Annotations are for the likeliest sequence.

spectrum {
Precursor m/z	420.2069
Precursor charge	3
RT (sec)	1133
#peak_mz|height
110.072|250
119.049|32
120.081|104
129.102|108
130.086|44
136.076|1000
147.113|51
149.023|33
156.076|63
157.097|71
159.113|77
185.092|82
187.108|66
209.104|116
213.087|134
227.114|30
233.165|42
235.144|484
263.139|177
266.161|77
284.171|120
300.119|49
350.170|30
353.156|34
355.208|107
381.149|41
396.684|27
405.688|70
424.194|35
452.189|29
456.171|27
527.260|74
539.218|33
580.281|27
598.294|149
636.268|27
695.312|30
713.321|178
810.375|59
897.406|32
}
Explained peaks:
147.113 y1
284.171 y2
355.208 y3
527.260 y5
598.294 y6
713.321 y7
810.375 y8
405.688 y8^2
897.406 y9
263.139 b2
129.102 y1-18
130.086 y1-17
266.161 y2-18
695.312 y7-18
396.684 y8-18^2
235.144 a2
157.097 internal SP-28
159.113 internal VS-28
185.092 internal SP
187.108 internal VS
209.104 internal AH
213.087 internal PD
300.119 internal SPD
350.170 internal YVS
381.149 internal GDAH
456.171 internal PDAGD
110.072 imm(H)
136.076 imm(Y)
Sequence: VYVSPDAGDAHK
Assignment confidence: 99%
Alternative assignments: -
PTMs: none
Formula: C55H83N15O19
Mass error: -0.1 ppm
Intensity explained: 88%
Cleavages seen: 9 of 11
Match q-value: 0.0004
Measured neutral mass: 1257.599 Da

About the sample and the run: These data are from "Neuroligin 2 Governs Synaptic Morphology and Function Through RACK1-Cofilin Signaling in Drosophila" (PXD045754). Species: Drosophila melanogaster. Sample details: extract: affinity pull-down. Digest: trypsin. The peptide ions were fragmented by HCD; the mass spectrometer was Q Exactive.